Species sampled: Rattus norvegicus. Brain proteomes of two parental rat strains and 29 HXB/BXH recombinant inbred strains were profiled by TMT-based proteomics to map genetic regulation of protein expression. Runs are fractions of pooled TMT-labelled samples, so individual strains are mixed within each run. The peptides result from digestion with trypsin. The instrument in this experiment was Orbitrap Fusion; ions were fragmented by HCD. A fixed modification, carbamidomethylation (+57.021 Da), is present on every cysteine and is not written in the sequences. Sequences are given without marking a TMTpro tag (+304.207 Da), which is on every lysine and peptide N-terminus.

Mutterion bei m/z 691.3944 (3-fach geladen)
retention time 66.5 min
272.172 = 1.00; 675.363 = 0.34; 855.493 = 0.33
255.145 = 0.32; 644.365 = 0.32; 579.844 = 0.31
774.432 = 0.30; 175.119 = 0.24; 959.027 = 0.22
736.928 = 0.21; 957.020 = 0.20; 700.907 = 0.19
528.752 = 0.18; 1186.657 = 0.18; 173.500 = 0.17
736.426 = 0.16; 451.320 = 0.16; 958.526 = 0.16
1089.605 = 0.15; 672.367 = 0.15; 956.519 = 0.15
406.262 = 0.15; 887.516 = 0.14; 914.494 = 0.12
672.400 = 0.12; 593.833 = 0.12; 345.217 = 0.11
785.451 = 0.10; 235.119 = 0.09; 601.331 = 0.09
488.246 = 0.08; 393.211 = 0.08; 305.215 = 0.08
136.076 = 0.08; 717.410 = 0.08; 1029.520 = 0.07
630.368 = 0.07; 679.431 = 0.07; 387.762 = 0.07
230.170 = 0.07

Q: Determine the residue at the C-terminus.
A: Residue: arginine (R).

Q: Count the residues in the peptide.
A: Length: 15 residues.

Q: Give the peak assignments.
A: 175.119 -> y1; 255.145 -> y2-17; 272.172 -> y2; 305.215 -> cleaved tag; 345.217 -> b3(2+); 488.246 -> y4; 579.844 -> b7(2+); 601.331 -> y5; 644.365 -> b8(2+); 672.367 -> y6; 672.400 -> b3-17; 700.907 -> b9(2+); 736.426 -> b10(2+); 736.928 -> b10(2+) iso1; 785.451 -> y7; 914.494 -> y8; 1029.520 -> y9

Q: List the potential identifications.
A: RVELLQDELALSEPR
Reliability: 99%

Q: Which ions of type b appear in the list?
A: b3, b7, b8, b9 and b10.

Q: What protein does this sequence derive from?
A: Protein phosphatase 1 regulatory subunit 21 (Ppp1r21, F1LYZ8), residues 72 to 86 (other genes whose proteins hold it: 1).

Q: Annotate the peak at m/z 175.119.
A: The ion at m/z 175.119 is y1, corresponding to the last residue (R), charge 1+.

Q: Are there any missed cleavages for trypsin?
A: The count is 1, after R1.